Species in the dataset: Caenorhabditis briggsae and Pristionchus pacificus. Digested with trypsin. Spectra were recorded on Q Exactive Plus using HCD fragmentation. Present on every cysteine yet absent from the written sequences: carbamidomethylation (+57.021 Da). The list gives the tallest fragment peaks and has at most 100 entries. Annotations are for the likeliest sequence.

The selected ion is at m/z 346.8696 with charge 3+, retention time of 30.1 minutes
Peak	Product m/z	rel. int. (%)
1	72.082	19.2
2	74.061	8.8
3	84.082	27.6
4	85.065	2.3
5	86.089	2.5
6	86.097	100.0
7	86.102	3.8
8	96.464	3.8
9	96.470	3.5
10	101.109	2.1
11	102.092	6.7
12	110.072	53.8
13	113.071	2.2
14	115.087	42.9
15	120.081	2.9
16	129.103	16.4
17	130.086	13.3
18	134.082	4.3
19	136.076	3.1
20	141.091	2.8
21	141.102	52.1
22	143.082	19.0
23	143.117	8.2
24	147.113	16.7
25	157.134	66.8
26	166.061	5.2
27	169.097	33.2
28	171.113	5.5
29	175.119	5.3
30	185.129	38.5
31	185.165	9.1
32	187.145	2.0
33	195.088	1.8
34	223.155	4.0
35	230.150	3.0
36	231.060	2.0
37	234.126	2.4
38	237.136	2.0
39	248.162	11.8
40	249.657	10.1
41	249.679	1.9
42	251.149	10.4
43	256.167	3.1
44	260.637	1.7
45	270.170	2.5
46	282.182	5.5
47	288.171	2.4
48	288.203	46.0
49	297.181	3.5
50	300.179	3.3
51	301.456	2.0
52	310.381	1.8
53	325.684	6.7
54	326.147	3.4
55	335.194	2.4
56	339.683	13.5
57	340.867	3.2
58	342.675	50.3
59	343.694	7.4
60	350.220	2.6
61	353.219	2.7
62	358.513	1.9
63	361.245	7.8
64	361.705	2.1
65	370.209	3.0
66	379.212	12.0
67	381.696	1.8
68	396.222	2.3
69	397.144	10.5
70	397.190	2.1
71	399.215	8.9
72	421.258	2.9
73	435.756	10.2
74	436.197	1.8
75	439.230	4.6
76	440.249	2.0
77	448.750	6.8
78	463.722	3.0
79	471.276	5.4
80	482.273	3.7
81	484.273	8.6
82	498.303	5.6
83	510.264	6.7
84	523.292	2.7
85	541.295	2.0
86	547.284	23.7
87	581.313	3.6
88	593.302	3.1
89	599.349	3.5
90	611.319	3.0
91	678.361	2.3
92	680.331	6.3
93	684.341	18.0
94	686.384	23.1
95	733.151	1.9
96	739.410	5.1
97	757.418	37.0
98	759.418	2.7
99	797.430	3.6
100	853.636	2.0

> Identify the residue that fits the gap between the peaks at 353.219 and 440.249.
Peak-to-peak difference 87.030; matches serine (S), residue mass 87.032.

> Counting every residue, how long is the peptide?
Residues: 10.

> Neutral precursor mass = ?
A neutral mass of 1037.587 Da follows from (m/z − 1.00728) × 3.

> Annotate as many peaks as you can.
74.06 (y1^2), 84.08 (K-NH3 immonium), 86.10 (L/I immonium), 101.11 (K immonium), 110.07 (H immonium), 129.10 (y1-H2O), 130.09 (y1-NH3), 141.10 (a2), 147.11 (y1), 157.13 (int AL-CO), 169.10 (b2), 185.13 (int AL), 223.16 (int HI-CO), 230.15 (y2-H2O), 248.16 (y2), 249.66 (y4^2), 251.15 (int HI), 256.17 (int ALA), 282.18 (b3), 300.18 (y5^2), 326.15 (int STH), 339.68 (b7^2), 340.87 (parent-H2O^3), 343.69 (y6^2), 353.22 (b4), 361.25 (y3), 370.21 (y7-H2O^2), 379.21 (y7^2), 396.22 (b8^2), 435.76 (y8^2), 439.23 (int STHI), 440.25 (b5), 471.28 (y9^2), 498.30 (y4), 523.29 (b6-H2O), 541.30 (b6), 599.35 (y5), 678.36 (b7), 686.38 (y6), 739.41 (y7-H2O), 757.42 (y7)

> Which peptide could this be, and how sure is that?
#1 PALASTHITK (0.99)

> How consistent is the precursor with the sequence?
Calculated m/z 346.8696 implies an error of 0.0 ppm.